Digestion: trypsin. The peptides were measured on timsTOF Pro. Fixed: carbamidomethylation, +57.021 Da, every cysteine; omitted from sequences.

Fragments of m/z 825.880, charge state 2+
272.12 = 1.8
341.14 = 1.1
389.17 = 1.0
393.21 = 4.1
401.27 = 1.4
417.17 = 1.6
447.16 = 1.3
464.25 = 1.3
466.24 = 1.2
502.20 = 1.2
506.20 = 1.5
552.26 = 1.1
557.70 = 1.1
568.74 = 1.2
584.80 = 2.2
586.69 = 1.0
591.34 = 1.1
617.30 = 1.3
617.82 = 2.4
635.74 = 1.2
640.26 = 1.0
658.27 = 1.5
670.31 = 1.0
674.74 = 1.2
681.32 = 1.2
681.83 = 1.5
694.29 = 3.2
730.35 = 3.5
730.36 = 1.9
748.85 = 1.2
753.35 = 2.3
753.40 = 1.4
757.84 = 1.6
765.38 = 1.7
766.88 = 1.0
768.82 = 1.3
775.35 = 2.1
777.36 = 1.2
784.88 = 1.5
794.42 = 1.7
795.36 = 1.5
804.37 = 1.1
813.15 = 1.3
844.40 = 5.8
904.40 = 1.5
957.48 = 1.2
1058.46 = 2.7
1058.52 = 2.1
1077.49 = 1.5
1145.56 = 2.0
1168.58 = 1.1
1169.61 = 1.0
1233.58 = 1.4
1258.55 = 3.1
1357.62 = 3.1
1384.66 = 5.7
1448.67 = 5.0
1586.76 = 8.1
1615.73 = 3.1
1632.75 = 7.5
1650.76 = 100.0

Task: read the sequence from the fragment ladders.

Taking the precursor at m/z 825.880 with its charge of 2+, we get a neutral mass of 1649.745 Da.

y-ion series, C-terminus onward, starting at 19.018 (water plus a proton):
y ion 393.21: +374.19 = a gap, not read here
y ion 464.25: +71.04 = A
y ion 730.36: +266.11 = a gap (could be E + H, in either order)
y ion 844.40: +114.04 = N
y ion 957.48: +113.08 = L/I
y ion 1058.52: +101.04 = T
y ion 1145.56: +87.04 = S
y ion 1448.67: +303.11 = a gap, not read here
Gap between the last y ion and the whole peptide (MH+): 202.08 = a gap (could be A + M, or T + T, in either order)

b-ion ladder, read starting at the N-terminus, from a single proton (1.007):
b ion 506.20: +505.19 = a gap, not read here
b ion 694.29: +188.09 = a gap (could be S + T, in either order)
b ion 1058.46: +364.17 = a gap, not read here
b ion 1258.55: +200.09 = a gap (could be A + E, in either order)
b ion 1357.62: +99.07 = V
From: last b ion; to: whole peptide (MH+ - H2O); difference: 275.12 = a gap (could be F + Q, or K + M(+15.99), in either order)

Between the cleavages of b 1058.46 and y 730.36, by the precursor mass: 137.06 = H
Between the cleavages of b 1058.46 and y 464.25, by the precursor mass: 129.05 = E

These singly charged ions give only part of the sequence: [gap 202.08][gap 303.11]STLNHEAV[gap 275.12]. I and L are not distinguished.

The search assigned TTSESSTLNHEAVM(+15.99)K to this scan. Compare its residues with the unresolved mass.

202.08 Da is TT, whose residues add up to 202.095.
303.11 Da is SES, whose residues add up to 303.107.
275.12 Da is M(+15.99)K, whose residues add up to 275.130.
Peptide mass: 1649.757 Da (calculated).

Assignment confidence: 99%
Peak identities: 272.12 [b(3)-H2O], 393.21 [y(3)], 464.25 [y(4)], 506.20 [b(5)], 670.31 [b(13)-H2O^2], 681.32 [y(12)^2], 681.83 [y(12)^2 13C], 694.29 [b(7)], 730.36 [y(6)], 775.35 [y(14)^2], 844.40 [y(7)], 904.40 [b(9)-NH3], 957.48 [y(8)], 1058.46 [b(10)], 1058.52 [y(9)], 1145.56 [y(10)], 1258.55 [b(12)], 1357.62 [b(13)], 1384.66 [y(13)-CH4SO], 1448.67 [y(13)], 1650.76 [precursor]